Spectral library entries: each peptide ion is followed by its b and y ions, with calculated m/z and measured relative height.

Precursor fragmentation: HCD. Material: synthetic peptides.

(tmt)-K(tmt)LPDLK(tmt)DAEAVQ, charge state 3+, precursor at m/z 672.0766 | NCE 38
147.076 / 222 (y1)
246.145 / 67 (y2)
294.218 / 289 (b1(2+))
350.760 / 378 (b2(2+))
399.286 / 22 (b3(2+))
456.800 / 999 (b4(2+))
513.342 / 44 (b5(2+))
587.428 / 222 (b1)
691.971 / 44 (b6(2+))
700.512 / 133 (b2)
749.484 / 266 (b7(2+))
785.003 / 111 (b8(2+))
849.524 / 533 (b9(2+))
885.042 / 488 (b10(2+))
912.592 / 111 (b4)
934.577 / 89 (b11(2+))
1102.631 / 67 (y8)
1314.710 / 44 (y10)

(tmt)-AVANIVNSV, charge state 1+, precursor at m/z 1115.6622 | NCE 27
301.207 / 140 (b1)
319.161 / 10 (y3)
400.276 / 340 (b2)
418.230 / 10 (y4)
471.313 / 300 (b3)
531.314 / 10 (y5)
585.356 / 569 (b4)
698.440 / 999 (b5)
716.394 / 10 (y7)
797.508 / 909 (b6)
815.462 / 20 (y8)
911.551 / 400 (b7)
998.583 / 280 (b8)

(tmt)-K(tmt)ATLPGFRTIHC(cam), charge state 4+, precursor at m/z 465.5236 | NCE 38
179.048 / 999 (y1)
294.218 / 90 (b1(2+))
316.107 / 160 (y2)
329.736 / 110 (b2(2+))
380.260 / 509 (b3(2+))
429.191 / 10 (y3)
436.802 / 410 (b4(2+))
443.952 / 430 (b8(3+))
477.634 / 430 (b9(3+))
485.328 / 20 (b5(2+))
494.245 / 70 (y8(2+))
513.839 / 230 (b6(2+))
515.329 / 250 (b10(3+))
530.239 / 20 (y4)
561.015 / 210 (b11(3+))
587.373 / 90 (b7(2+))
665.424 / 20 (b8(2+))
715.948 / 40 (b9(2+))
759.513 / 50 (b3)
772.490 / 40 (b10(2+))
833.409 / 10 (y6)
872.597 / 40 (b4)
890.430 / 30 (y7)
987.483 / 90 (y8)

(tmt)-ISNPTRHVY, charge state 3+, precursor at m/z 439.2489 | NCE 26
182.081 / 150 (y1)
281.150 / 70 (y2)
343.254 / 40 (b1)
386.709 / 100 (y6(2+))
418.208 / 10 (y3)
430.286 / 80 (b2)
449.769 / 230 (b6(2+))
518.298 / 999 (b7(2+))
544.329 / 190 (b3)
567.833 / 310 (b8(2+))
574.310 / 60 (y4)
675.357 / 70 (y5)
772.410 / 110 (y6)
898.531 / 30 (b6)

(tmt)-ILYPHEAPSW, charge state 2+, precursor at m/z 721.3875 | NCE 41
205.097 / 60 (y1)
292.129 / 140 (y2)
343.254 / 190 (b1)
389.182 / 80 (y3)
427.260 / 120 (b5(2+))
456.338 / 480 (b2)
460.219 / 10 (y4)
491.782 / 80 (b6(2+))
527.300 / 20 (b7(2+))
619.402 / 999 (b3)
716.454 / 50 (b4)
853.513 / 40 (b5)
982.556 / 20 (b6)